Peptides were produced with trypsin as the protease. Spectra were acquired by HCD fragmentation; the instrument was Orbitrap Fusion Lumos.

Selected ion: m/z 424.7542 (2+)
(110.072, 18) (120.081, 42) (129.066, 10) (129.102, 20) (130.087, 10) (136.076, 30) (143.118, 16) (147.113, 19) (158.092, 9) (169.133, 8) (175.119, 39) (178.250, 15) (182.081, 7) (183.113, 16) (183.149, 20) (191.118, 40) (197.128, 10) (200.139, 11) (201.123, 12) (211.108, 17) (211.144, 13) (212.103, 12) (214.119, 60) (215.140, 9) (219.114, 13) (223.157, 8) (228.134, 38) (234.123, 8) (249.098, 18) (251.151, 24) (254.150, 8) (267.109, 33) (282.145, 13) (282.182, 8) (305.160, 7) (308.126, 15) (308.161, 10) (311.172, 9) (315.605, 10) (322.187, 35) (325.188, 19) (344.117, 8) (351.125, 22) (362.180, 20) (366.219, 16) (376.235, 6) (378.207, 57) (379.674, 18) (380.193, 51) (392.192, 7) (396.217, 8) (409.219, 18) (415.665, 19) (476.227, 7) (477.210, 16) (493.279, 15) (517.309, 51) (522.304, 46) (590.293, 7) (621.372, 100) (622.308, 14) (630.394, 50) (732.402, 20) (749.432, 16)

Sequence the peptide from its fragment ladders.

Charge 2+ and m/z 424.7542 put the neutral mass of the precursor at 847.494 Da.

y-ion series, C-terminus onward, starting at 19.018 (water plus a proton):
y1 175.119: +156.101 = R
y2 322.187: +147.068 = F
y3 409.219: +87.032 = S
y4 522.304: +113.085 = L/I
y5 621.372: +99.068 = V
y6 749.432: +128.060 = Q
Delta mass, final y ion to intact peptide (MH+): 99.07 = V

VQVLSFR matches; calculated mass 847.492 Da. The masses do not tell L from I, so that choice is not read from the ladders.

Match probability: 99%
Ions assigned:
175.119	y1
322.187	y2
409.219	y3
522.304	y4
621.372	y5
749.432	y6
228.134	b2
158.092	y1-NH3
305.160	y2-NH3
392.192	y3-NH3
732.402	y6-NH3
211.108	b2-NH3
200.139	a2
120.081	imm F